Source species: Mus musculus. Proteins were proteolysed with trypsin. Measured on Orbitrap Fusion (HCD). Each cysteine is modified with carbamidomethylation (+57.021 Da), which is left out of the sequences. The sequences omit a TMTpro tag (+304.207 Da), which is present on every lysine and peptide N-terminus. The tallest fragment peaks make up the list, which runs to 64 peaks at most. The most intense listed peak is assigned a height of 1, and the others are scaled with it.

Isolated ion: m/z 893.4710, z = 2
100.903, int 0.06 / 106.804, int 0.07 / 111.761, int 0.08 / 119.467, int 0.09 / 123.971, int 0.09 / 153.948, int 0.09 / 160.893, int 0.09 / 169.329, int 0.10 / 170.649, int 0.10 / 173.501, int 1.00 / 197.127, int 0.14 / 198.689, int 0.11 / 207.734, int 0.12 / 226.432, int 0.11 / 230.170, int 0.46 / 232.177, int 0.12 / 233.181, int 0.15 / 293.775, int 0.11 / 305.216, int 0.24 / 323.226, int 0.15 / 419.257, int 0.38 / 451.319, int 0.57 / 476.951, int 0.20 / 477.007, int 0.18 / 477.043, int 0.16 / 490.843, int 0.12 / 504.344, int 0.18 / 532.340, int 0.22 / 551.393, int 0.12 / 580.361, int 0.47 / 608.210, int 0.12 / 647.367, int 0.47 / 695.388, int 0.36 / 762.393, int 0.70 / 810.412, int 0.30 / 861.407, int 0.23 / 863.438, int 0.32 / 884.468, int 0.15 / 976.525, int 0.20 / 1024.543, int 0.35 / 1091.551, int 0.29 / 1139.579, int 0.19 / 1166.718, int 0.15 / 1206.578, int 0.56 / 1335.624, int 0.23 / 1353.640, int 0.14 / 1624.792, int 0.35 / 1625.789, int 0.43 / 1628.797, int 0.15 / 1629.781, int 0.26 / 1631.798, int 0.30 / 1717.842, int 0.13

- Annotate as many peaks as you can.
  305.216 [whole tag]; 419.257 [b1]; 451.319 [y1]; 504.344 [a2]; 532.340 [b2]; 580.361 [y2]; 647.367 [b3]; 695.388 [y3]; 762.393 [b4]; 810.412 [y4]; 863.438 [b5]; 884.468 [parent-H2O^2+]; 976.525 [b6]; 1024.543 [y6]; 1091.551 [b7]; 1139.579 [y7]; 1206.578 [b8]; 1335.624 [b9]

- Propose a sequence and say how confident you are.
  NLDDTIDDEK - 0.99

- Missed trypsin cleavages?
  Zero.

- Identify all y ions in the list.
  y1, y2, y3, y4, y6 and y7.